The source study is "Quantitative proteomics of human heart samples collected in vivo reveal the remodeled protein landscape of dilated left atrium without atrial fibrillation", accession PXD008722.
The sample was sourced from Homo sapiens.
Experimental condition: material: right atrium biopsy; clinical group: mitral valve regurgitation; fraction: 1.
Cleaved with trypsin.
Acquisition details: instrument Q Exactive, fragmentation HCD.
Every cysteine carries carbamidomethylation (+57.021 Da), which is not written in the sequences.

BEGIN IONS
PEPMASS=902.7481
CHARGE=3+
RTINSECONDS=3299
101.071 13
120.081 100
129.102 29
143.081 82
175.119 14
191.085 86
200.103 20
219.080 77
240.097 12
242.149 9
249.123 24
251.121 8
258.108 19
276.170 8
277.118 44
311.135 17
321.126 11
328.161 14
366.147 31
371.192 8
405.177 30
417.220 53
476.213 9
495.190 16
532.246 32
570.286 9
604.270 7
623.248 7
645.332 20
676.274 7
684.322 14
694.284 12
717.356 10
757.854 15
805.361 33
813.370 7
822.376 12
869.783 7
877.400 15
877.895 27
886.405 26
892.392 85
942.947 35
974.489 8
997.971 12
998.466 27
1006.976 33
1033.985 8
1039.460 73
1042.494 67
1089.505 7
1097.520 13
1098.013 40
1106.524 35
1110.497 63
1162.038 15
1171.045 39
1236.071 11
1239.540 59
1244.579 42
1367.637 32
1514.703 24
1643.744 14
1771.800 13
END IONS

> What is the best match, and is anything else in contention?
SMFEQAQIQEFKEAFSCIDQNR
Confidence: firm

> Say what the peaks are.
[(101.07, "Imm-Q"), (120.08, "Imm-F"), (175.12, "y1"), (191.09, "a2"), (200.10, "internal QA"), (219.08, "b2"), (240.10, "internal EQ-H2O"), (242.15, "internal QI"), (249.12, "internal FE-CO"), (258.11, "internal EQ"), (276.17, "internal FK"), (277.12, "internal FE"), (328.16, "internal QAQ"), (366.15, "b3"), (371.19, "internal IQE"), (405.18, "internal FEQ"), (417.22, "y3"), (476.21, "internal FEQA"), (495.19, "b4"), (532.25, "y4"), (623.25, "b5"), (645.33, "y5"), (676.27, "b6-H2O"), (684.32, "y11(2+)"), (694.28, "b6"), (757.85, "y12(2+)"), (805.36, "y6"), (813.37, "y13-H2O(2+)"), (822.38, "y13(2+)"), (877.40, "y14-H2O(2+)"), (877.90, "y14-NH3(2+)"), (886.41, "y14(2+)"), (892.39, "y7"), (942.95, "y15(2+)"), (997.97, "y16-H2O(2+)"), (998.47, "y16-NH3(2+)"), (1006.98, "y16(2+)"), (1033.99, "y17-NH3(2+)"), (1039.46, "y8"), (1042.49, "y17(2+)"), (1097.52, "y18-H2O(2+)"), (1098.01, "y18-NH3(2+)"), (1106.52, "y18(2+)"), (1110.50, "y9"), (1162.04, "y19-H2O(2+)"), (1171.05, "y19(2+)"), (1236.07, "y20-NH3(2+)"), (1239.54, "y10"), (1244.58, "y20(2+)"), (1367.64, "y11"), (1514.70, "y12"), (1643.74, "y13"), (1771.80, "y14")]

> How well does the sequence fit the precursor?
That is an error of +0.4 ppm, since the calculated m/z is 902.7477.

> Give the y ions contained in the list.
y1, y3, y4, y5, y6, y7, y8, y9, y10, y11, y12, y13, y14, y15, y16, y17, y18, y19 and y20.

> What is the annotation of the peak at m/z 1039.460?
m/z 1039.460 represents y8, namely the last 8 residues (FSCIDQNR), charge 1+.

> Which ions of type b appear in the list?
b2, b3, b4, b5 and b6.